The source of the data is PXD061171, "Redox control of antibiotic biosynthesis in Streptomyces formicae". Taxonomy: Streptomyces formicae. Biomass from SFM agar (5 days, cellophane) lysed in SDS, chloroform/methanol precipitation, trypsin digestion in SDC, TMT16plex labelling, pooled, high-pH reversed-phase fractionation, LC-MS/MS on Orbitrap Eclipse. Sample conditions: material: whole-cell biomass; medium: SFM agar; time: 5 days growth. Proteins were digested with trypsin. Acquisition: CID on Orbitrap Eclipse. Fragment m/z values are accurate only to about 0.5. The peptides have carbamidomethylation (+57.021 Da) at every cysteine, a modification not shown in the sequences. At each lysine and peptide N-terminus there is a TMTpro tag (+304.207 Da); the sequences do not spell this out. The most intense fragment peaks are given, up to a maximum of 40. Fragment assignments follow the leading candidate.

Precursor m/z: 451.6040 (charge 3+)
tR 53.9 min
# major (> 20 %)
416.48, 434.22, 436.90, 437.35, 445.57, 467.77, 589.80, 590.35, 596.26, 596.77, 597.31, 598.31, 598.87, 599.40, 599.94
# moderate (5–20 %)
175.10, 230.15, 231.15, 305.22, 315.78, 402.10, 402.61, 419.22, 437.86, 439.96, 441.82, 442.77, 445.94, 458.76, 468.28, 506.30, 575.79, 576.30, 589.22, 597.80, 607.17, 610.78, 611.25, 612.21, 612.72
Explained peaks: [(175.10, "y1"), (419.22, "y3"), (506.30, "y4"), (607.17, "y5"), (467.77, "b6++"), (589.80, "b8++"), (305.22, "y2-NH3"), (589.22, "y5-H2O"), (445.57, "parent-H2O+++")]
Proposed peptide: RLTATSPFR
Reliability: 0.99
Elemental formula: C54[13C]7H102N16[15N]2O16
Precursor error: +0.4 ppm
Share of listed intensity explained: 22%
Bonds covered: 4 of 8
Protein match: Phosphatase (KY5_4167, A0A291QCK8)
Protein's organism: Streptomyces formicae
Precursor neutral mass: 1351.790 Da
Order taken from the database: R1-A4, P7-F8